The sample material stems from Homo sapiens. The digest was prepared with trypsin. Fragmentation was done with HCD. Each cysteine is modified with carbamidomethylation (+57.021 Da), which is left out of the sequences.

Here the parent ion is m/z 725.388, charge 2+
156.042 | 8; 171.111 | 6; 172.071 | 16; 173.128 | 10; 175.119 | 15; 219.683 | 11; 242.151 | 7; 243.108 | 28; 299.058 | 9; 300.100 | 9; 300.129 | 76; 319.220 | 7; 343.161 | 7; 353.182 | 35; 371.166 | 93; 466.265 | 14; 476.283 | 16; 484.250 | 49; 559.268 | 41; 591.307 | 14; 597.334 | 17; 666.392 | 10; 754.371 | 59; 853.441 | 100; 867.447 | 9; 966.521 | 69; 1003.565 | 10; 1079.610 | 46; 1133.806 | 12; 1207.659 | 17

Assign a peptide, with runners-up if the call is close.
[+43.0058]-GAAGALLVYDITSR
Probability: 0.99

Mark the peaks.
175.119 (y1), 476.283 (y4), 591.307 (y5), 754.371 (y6), 853.441 (y7), 966.521 (y8), 1079.610 (y9), 1207.659 (y11), 172.071 (b2), 243.108 (b3), 300.129 (b4), 371.166 (b5), 484.250 (b6), 597.334 (b7), 242.151 (internal GAL)

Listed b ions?
b2, b3, b4, b5, b6 and b7.